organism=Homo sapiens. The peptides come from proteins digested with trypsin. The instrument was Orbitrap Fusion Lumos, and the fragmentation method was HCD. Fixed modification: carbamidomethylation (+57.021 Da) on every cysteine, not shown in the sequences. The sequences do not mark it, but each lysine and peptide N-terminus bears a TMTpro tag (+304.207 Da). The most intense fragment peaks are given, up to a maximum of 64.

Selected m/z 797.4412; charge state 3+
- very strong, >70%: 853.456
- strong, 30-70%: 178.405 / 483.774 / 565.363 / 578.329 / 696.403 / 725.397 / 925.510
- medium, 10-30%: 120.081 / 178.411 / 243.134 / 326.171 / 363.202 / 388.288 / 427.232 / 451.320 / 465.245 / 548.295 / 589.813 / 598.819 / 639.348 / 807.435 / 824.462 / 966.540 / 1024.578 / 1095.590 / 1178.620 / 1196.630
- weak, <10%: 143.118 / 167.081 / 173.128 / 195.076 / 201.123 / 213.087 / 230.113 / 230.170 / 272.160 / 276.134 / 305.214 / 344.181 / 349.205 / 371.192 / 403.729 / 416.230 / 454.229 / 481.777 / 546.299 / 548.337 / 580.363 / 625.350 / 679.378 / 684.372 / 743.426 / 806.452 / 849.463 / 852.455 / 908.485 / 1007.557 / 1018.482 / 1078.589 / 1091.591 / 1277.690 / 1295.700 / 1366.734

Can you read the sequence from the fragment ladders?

For the precursor at m/z 797.4412 in charge state 3+, the neutral mass is 2389.302 Da.

With water plus a proton (19.018) as the starting point, the y ladder from the C-terminus reads:
y1 451.320: +432.302 = K(+304.21)
y2 565.363: +114.043 = N
y3 696.403: +131.040 = M
y4 824.462: +128.059 = Q
y5 925.510: +101.048 = T
y6 1024.578: +99.068 = V
Subtract the last y ion from the whole peptide (MH+): 1365.73 = a gap, not read here

b ladder as read from the N-terminus, with a proton (1.007) as the base:
b1 465.245: +464.238 = C(+57.02) with the terminal +304.21
b2 578.329: +113.084 = L/I
b3 725.397: +147.068 = F
b4 853.456: +128.059 = Q
b5 966.540: +113.084 = L/I
b6 1095.590: +129.050 = E
b7 1196.630: +101.040 = T
b8 1295.700: +99.070 = V
b9 1366.734: +71.034 = A

CLFQLETVAVTQMNK matches; calculated mass 2389.299 Da. The mass differences alone cannot distinguish L from I.

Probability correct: 0.99
Peaks accounted for: 853.456 b4; 565.363 y2; 696.403 y3; 578.329 b2; 725.397 b3; 925.510 y5; 451.320 y1; 326.171 internal LET-H2O; 1178.620 b7-H2O; 966.540 b5; 1095.590 b6; 120.081 immonium F; 824.462 y4; 465.245 b1; 1196.630 b7; 1024.578 y6; 807.435 y4-NH3; 243.134 internal LE; 305.214 cleaved tag; 230.113 internal TQ; 1366.734 b9; 276.134 internal FQ; 173.128 internal TV-CO; 272.160 internal TVA; 201.123 internal TV; 1277.690 b8-H2O; 1295.700 b8; 908.485 y5-NH3; 344.181 internal LET; 679.378 y3-NH3; 548.337 y2-NH3; 1078.589 y7-NH3; 371.192 internal QLE; 806.452 y4-H2O; 1007.557 y6-NH3
Probable co-eluting peptide: GDLSTALEVAIDCYEK/3 at m/z 798.09, with 580.363 y2; 743.426 y3; 849.463 b6; 1018.482 y5; 1091.591 b8